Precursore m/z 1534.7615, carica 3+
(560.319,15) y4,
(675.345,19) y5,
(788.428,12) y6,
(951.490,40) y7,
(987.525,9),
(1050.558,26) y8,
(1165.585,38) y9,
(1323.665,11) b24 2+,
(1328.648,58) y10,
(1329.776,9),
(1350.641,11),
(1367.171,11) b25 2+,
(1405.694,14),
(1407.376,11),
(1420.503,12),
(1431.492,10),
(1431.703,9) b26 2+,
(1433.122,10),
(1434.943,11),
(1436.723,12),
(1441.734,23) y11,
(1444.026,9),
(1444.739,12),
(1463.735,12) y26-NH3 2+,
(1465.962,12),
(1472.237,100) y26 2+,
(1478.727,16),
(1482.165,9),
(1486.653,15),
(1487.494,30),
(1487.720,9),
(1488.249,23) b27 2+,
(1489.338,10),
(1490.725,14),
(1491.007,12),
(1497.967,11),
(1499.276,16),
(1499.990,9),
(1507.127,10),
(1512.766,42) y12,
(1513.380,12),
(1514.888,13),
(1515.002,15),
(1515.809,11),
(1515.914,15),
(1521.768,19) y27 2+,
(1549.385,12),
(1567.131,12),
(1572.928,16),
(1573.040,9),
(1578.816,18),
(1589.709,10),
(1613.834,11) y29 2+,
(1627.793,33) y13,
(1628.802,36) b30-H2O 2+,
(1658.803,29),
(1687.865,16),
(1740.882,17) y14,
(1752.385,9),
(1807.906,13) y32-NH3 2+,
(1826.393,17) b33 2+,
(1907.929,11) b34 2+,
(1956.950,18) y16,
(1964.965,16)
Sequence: FFSPYTEVQ[Deamidated]EFAIVPLHAAPTEAVSEIDALYDVYLDVWQK
Confidence in the match: 0.30
Could also be: n/a

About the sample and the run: The biological material was derived from Mus musculus. Recorded for this sample: genotype: humanized sickle cell disease (Townes); material: urinary exosomes. Digestion protease: trypsin. For these measurements the instrument was LTQ Orbitrap and fragmentation was done by CID.